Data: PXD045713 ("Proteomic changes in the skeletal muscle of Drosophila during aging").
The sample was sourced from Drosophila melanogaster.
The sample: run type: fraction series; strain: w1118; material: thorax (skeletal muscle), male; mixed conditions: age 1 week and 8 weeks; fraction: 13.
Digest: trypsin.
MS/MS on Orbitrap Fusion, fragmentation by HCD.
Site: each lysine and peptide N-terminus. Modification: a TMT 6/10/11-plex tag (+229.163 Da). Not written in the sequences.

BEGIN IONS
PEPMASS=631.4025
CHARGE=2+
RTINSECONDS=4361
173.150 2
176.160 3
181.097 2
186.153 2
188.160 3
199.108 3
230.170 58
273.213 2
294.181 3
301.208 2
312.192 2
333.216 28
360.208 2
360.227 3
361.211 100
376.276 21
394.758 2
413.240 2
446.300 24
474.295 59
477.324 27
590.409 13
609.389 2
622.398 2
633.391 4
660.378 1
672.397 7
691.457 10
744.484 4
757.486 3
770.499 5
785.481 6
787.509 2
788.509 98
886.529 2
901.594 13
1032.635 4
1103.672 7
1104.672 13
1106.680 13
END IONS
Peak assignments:
376.276 → y1 +K
477.324 → y2 +T
590.409 → y3 +I
691.457 → y4 +T
788.509 → y5 +P
394.758 → y5(2+)
901.594 → y6 +I
361.211 → b1 +M
474.295 → b2 +I
672.397 → b4 +PT
785.481 → b5 +I
886.529 → b6 +T
770.499 → y5-H2O
333.216 → a1
446.300 → a2
757.486 → a5
622.398 → precursor-H2O(2+)
181.097 → internal-PT-H2O
199.108 → internal-PT
294.181 → internal-IPT-H2O
312.192 → internal-IPT
413.240 → internal-PTIT
230.170 → cleaved tag
Leading candidate: MIPTITK 0.99
Monoisotopic mass: 1260.7881 Da; Share of listed intensity explained: 87%; Cleavages seen: 6 of 6; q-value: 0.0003; Protein match: GCS light chain (Gclm, Q9VCW6); Protein positions: 1-7; Taxon: Drosophila melanogaster